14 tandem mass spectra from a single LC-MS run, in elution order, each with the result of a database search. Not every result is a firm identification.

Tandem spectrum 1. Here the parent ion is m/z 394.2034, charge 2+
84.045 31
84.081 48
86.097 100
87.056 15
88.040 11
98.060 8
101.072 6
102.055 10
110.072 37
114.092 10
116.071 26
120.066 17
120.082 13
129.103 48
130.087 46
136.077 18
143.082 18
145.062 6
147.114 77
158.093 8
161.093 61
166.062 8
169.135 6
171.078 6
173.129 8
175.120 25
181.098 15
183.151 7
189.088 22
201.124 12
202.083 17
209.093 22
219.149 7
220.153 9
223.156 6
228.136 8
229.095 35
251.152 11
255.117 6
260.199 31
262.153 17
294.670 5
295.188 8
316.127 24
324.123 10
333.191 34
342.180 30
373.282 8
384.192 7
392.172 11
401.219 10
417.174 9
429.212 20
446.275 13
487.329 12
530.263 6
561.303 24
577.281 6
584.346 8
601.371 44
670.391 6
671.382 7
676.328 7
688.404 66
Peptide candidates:
  EPDLASR, probability 0.90
Modified residues: none | Share of listed intensity explained: 24% | Observed mass: 786.392 Da
Peak assignments: L/I immonium (86.10), y3 (333.19), E-H2O immonium (84.05), y1 (175.12), y5 (561.30), b2-H2O (209.09), y2 (262.15), y4 (446.28), D immonium (88.04), b3-H2O (324.12), a1 (102.06), y1-NH3 (158.09)

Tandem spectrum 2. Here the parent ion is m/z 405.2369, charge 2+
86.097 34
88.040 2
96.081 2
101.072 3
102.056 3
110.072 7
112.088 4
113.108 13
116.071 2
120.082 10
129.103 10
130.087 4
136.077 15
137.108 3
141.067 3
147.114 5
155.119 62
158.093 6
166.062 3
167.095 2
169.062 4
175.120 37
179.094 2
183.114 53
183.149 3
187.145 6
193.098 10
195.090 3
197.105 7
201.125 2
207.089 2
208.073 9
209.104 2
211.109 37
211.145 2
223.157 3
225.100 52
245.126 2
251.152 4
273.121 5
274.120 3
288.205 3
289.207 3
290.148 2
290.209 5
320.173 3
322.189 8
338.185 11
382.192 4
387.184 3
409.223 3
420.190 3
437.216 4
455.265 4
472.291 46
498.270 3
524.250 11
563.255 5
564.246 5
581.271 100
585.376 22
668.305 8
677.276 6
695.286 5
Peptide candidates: no peptide assigned
Observed mass: 808.459 Da

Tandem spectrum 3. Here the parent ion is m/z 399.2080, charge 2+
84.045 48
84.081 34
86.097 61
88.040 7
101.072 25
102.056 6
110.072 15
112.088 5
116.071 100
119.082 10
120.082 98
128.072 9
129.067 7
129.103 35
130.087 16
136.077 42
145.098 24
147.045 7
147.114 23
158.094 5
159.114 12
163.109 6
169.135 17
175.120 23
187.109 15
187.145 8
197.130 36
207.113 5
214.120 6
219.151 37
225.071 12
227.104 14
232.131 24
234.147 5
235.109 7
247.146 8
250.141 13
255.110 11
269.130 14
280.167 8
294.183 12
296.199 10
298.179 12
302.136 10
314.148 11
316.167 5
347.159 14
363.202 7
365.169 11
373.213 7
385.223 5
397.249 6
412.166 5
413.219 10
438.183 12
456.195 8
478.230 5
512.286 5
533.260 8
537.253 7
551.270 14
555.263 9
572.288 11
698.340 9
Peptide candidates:
  VYATESK, probability 0.25
Observed mass: 796.401 Da
Peak assignments: E-H2O immonium (84.05), Y immonium (136.08), y1-H2O (129.10), K-NH3 immonium (84.08), y1 (147.11), y1-NH3 (130.09), y6 (698.34), E immonium (102.06), y2 (234.15), b3-H2O (316.17)

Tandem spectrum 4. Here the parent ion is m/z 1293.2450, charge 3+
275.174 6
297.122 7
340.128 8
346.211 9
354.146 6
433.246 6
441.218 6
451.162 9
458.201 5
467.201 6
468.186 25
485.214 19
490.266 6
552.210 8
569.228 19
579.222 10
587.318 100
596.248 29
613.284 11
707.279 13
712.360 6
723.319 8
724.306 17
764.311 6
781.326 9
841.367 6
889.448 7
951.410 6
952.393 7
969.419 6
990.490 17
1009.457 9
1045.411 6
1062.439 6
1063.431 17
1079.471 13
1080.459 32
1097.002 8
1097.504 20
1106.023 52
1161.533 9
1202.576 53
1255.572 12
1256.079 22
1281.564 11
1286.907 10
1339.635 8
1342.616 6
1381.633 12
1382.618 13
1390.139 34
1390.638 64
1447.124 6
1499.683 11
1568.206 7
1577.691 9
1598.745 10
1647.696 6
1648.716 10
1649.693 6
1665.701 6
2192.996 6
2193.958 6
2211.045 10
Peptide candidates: unassigned
Observed mass: 3876.713 Da

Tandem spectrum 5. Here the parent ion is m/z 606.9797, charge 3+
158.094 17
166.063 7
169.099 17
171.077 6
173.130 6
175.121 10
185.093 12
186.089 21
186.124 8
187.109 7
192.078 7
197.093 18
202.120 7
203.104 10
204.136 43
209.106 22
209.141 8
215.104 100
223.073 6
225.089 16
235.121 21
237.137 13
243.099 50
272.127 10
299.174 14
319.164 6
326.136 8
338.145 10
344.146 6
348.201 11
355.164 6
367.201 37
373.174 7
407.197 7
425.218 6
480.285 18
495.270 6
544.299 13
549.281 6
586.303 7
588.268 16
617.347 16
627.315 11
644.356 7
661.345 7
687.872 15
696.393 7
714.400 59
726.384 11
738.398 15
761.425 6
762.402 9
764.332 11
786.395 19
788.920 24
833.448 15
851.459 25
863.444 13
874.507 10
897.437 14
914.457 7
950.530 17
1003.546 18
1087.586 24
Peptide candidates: no reliable match
Observed mass: 1817.917 Da

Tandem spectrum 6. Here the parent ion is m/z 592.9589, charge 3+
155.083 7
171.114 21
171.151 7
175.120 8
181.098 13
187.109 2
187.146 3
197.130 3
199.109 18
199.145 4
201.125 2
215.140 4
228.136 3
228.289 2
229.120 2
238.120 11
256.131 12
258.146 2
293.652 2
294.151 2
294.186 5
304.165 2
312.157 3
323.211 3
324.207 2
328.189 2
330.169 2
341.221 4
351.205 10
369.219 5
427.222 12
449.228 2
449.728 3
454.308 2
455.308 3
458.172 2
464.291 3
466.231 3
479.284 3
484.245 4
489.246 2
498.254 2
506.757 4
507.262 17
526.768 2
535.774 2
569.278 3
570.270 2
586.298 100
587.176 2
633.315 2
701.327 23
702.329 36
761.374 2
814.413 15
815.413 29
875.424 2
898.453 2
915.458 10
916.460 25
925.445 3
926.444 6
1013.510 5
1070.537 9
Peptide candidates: unknown
Observed mass: 1775.855 Da

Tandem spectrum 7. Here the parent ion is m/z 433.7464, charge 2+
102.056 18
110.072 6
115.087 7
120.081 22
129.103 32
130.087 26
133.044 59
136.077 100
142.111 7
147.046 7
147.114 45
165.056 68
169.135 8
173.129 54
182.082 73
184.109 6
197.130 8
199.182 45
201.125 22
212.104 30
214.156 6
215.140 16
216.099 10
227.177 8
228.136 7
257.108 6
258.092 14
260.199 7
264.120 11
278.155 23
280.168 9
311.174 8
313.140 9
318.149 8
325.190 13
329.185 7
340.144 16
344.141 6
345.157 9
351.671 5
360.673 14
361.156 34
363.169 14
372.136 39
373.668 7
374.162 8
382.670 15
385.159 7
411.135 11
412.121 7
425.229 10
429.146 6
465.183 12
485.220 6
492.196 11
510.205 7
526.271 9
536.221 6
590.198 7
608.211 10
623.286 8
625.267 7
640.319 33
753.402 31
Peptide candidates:
  ILNTFMK, probability 0.95
Modified residues: none | Share of listed intensity explained: 28% | Observed mass: 865.478 Da
Peak assignments: y1 (147.11), a2 (199.18), y5 (640.32), y1-H2O (129.10), y6 (753.40), y1-NH3 (130.09), y2 (278.16), F immonium (120.08), int. NTF (363.17), y3 (425.23), y4 (526.27), int. NTF-H2O (345.16), b2 (227.18), y5-NH3 (623.29), int. LNT-H2O (311.17), int. LNT (329.19)

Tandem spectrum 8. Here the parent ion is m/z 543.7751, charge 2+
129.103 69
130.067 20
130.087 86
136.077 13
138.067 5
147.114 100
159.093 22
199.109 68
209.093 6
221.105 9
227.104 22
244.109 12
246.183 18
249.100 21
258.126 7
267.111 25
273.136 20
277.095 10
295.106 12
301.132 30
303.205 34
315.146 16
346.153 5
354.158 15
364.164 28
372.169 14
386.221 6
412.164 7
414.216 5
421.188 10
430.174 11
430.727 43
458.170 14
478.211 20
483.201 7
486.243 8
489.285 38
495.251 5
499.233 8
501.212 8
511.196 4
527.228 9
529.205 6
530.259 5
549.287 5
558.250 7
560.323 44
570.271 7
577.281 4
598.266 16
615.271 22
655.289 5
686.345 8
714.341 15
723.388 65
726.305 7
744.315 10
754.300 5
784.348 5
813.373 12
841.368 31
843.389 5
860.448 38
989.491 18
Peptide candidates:
  [-17.0265]-QHYAFVNPK, probability 0.30
  [-17.0265]-QHYAFNVPK, probability 0.05
These differ by one swap of neighbours.
Observed mass: 1085.536 Da
Peak assignments for the first candidate: y1 (147.11), y1-NH3 (130.09), y1-H2O (129.10), b2 (249.10), int. HYA (372.17), Y immonium (136.08), a2 (221.11), b3 (412.16), b4 (483.20), b7 (843.39)

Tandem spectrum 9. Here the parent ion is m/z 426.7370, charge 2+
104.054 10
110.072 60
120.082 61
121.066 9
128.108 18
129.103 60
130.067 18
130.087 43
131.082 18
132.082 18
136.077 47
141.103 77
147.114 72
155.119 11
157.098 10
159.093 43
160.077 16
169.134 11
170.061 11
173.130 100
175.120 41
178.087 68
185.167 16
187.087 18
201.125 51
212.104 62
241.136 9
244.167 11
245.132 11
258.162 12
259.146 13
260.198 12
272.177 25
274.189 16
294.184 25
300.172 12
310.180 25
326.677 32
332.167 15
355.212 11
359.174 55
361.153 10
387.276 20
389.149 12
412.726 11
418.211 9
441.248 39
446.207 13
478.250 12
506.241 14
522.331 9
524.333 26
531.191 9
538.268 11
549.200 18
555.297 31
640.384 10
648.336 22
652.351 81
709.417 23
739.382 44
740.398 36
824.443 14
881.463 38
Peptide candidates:
  ISPNFFK, probability 0.95
Modified residues: none | Share of listed intensity explained: 42% | Observed mass: 851.459 Da
Peak assignments: a2 (173.13), y5 (652.35), y1 (147.11), F immonium (120.08), y1-H2O (129.10), int. PNF (359.17), b2 (201.13), y6 (739.38), y1-NH3 (130.09), y3 (441.25), y5++ (326.68), y4 (555.30), y2 (294.18), int. PNFF (506.24), int. SPNF (446.21), y4-NH3 (538.27)
Looks chimeric with: LWVGNGEHIVR/3 at m/z 427.24, with y1 (175.12), y2 (274.19), b2 (300.17), y3 (387.28), y4 (524.33), y7 (824.44), y8 (881.46)

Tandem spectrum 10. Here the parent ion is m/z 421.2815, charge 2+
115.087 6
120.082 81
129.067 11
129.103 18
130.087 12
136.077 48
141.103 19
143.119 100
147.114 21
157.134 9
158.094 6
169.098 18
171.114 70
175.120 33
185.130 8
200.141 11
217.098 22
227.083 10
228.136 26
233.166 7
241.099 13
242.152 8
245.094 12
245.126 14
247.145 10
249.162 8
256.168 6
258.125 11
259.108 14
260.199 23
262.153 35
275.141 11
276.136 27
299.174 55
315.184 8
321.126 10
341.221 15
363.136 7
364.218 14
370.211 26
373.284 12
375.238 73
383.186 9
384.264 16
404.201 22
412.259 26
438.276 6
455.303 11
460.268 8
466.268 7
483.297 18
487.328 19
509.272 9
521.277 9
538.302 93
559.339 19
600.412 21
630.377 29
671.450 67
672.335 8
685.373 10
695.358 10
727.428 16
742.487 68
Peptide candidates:
  VAALNILK, probability 0.98
Modified residues: none | Share of listed intensity explained: 39% | Observed mass: 840.548 Da
Peak assignments: a2 (143.12), b2 (171.11), y7 (742.49), y6 (671.45), int. ALN (299.17), int. ALNI (412.26), int. AALN (370.21), y2 (260.20), y1 (147.11), y5 (600.41), y4 (487.33), y1-H2O (129.10), int. LNI (341.22), y1-NH3 (130.09), y3 (373.28), b3 (242.15), int. AAL (256.17)

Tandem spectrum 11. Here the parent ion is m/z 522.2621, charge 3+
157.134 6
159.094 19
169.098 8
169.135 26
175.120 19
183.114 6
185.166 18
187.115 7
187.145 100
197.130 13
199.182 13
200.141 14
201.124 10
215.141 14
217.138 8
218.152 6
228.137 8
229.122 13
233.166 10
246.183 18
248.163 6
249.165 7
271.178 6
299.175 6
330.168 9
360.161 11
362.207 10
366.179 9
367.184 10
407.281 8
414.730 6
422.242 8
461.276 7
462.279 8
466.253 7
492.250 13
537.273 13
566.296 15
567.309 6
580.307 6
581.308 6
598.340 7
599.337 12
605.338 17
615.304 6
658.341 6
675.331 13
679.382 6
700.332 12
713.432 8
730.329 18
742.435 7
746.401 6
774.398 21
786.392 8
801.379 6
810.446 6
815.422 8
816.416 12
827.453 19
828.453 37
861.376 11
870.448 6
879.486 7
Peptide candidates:
  KLEEDDMVIMDVK, probability 0.85
Modified residues: none | Share of listed intensity explained: 13% | Observed mass: 1563.764 Da
Peak assignments: b6 (730.33), y2 (246.18), y5 (605.34), b9++ (537.27), y4 (492.25), b7 (861.38), b5 (615.30)

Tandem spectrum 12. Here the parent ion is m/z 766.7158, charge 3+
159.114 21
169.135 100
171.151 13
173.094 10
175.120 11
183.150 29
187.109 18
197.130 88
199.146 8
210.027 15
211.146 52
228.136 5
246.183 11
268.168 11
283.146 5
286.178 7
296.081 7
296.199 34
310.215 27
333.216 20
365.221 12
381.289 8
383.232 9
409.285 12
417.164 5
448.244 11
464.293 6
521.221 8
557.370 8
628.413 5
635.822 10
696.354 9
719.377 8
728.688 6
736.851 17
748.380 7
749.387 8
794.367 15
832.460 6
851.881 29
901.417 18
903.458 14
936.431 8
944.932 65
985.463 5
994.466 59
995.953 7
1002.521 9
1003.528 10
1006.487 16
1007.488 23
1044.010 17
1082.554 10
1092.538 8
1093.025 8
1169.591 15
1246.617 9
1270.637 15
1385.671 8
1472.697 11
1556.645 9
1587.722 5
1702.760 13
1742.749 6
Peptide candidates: no reliable match
Observed mass: 2297.126 Da

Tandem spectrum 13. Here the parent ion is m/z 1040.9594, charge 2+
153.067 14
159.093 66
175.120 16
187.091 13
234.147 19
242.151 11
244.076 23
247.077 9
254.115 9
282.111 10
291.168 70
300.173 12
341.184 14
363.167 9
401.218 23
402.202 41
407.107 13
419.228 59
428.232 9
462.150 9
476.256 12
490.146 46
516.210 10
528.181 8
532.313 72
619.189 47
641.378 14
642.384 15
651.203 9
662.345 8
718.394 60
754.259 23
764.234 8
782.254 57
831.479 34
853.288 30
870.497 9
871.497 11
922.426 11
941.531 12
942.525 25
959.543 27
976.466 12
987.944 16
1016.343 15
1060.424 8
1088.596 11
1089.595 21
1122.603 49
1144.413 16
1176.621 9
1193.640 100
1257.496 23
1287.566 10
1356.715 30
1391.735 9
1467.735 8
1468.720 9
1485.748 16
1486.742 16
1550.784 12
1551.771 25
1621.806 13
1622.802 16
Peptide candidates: no peptide assigned
Observed mass: 2079.904 Da

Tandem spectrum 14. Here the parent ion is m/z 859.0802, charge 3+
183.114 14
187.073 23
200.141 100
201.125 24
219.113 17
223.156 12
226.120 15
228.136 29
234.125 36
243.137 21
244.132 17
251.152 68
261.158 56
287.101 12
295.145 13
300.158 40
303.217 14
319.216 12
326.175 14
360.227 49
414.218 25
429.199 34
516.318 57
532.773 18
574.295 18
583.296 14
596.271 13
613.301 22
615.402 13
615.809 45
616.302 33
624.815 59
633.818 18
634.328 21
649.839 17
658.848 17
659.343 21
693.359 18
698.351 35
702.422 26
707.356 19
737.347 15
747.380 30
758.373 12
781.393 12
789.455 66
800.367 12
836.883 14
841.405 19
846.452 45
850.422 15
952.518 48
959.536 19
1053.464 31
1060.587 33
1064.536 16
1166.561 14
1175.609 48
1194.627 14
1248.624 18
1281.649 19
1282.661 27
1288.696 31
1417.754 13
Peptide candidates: none found
Observed mass: 2574.219 Da

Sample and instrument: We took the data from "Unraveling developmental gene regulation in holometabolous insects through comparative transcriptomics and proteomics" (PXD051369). Source organism: Bombyx mori. Cryo-milled whole animals lysed in LDS/DTT, short NuPAGE gel run, in-gel trypsin digestion, C18 StageTips; 50 cm C18 nanoLC, Orbitrap Exploris 480, positive mode, top-20 DDA; MaxQuant LFQ. The sample: material: whole animal; time: egg, freshly laid (white); stage: egg. The proteins underwent trypsin digestion. Fragmentation: HCD; instrument: Orbitrap Exploris 480.